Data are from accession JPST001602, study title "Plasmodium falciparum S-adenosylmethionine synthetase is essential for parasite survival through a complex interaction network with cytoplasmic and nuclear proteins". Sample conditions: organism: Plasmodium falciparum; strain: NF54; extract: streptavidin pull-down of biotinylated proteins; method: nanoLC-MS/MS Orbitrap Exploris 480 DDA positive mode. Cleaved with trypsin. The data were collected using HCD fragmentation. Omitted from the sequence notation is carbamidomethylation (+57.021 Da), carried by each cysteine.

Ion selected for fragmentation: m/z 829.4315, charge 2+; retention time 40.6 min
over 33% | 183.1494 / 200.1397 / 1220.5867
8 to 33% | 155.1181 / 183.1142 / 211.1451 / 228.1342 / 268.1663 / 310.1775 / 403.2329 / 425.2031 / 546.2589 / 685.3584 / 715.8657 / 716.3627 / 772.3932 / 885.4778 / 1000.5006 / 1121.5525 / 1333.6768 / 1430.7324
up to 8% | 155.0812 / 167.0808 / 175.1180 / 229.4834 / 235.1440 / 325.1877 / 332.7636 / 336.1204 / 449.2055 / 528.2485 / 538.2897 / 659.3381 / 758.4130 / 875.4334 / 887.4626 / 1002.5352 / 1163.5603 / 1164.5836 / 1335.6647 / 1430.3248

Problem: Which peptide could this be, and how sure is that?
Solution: NIPLGYDISFLDYK, 99%

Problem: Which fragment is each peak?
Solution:
mz,ion
183.15,int IP-CO
200.14,a2
211.15,int IP
228.13,b2
268.17,int PLG
310.18,y2
325.19,b3
336.12,int GYD
425.20,y3
449.21,int LGYD
538.29,y4
546.26,int PLGYD
659.34,int PLGYDI
685.36,y5
715.87,y12^2
716.36,y12^2 isotope
772.39,y6
885.48,y7
1000.50,y8
1163.56,y9
1220.59,y10
1333.68,y11
1430.73,y12

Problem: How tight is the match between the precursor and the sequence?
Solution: The m/z calculates to 829.4272, so the error is +5.1 ppm.

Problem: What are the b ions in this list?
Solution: b2 and b3.

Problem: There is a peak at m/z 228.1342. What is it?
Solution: At m/z 228.1342: b2, corresponding to the first 2 residues (NI), charge 1+.